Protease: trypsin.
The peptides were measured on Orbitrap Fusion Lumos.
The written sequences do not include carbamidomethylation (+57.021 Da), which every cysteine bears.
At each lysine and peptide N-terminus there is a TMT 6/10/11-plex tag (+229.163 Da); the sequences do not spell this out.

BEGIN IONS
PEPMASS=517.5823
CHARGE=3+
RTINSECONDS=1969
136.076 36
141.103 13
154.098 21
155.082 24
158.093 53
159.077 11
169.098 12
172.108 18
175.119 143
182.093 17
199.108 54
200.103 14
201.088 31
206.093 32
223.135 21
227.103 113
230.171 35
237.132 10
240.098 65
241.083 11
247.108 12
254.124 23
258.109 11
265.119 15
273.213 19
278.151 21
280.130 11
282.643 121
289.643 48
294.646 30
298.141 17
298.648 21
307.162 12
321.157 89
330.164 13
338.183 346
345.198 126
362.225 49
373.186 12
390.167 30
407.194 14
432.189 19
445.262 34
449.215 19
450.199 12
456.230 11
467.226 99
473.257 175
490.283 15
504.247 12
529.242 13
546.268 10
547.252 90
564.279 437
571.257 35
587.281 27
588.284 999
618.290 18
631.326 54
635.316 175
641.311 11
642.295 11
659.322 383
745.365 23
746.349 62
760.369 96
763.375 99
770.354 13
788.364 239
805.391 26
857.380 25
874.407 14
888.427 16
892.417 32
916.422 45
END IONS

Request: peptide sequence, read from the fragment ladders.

The neutral mass is 1549.725 Da for the 3+ precursor at m/z 517.5823.

y series, read from the C-terminus, starting from water plus a proton (19.018):
y1 175.119: +156.101 = R
y2 338.183: +163.064 = Y
y3 467.226: +129.043 = E
y4 564.279: +97.053 = P
y5 635.316: +71.037 = A
y6 763.375: +128.059 = Q
y7 892.417: +129.042 = E
From the last y ion to the whole peptide (MH+): 658.32 = a gap, not read here

In the b series, reading runs from the N-terminus and begins at a proton (1.007):
b1 345.198: +344.191 = D with the terminal +229.16
b2 473.257: +128.059 = Q
b3 588.284: +115.027 = D
b4 659.322: +71.038 = A
b5 788.364: +129.042 = E
b6 916.422: +128.058 = Q

The peptide comes out as DQDAEQAPEYR, calculated mass 1549.721 Da.

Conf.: very high
Fragment assignments: 136.08: imm. Y, 141.10: AP-CO internal, 158.09: y1-NH3, 169.10: AP internal, 172.11: QA-CO internal, 175.12: y1, 199.11: PE-CO internal, 200.10: QA internal, 201.09: AE internal, 227.10: PE internal, 230.17: intact tag, 240.10: EQ-H2O internal, 258.11: EQ internal, 280.13: APE-H2O internal, 282.64: y4²⁺, 298.14: APE internal, 321.16: y2-NH3, 338.18: y2, 345.20: b1, 373.19: y6-H2O²⁺, 390.17: PEY internal, 445.26: a2, 449.22: y3-H2O, 450.20: y3-NH3, 456.23: b2-NH3, 467.23: y3, 473.26: b2, 546.27: y4-H2O, 547.25: y4-NH3, 564.28: y4, 571.26: b3-NH3, 588.28: b3, 618.29: y5-NH3, 631.33: a4, 635.32: y5, 641.31: b4-H2O, 642.30: b4-NH3, 659.32: b4, 745.37: y6-H2O, 746.35: y6-NH3, 760.37: a5, 763.38: y6, 770.35: b5-H2O, 788.36: b5, 874.41: y7-H2O, 888.43: a6, 892.42: y7, 916.42: b6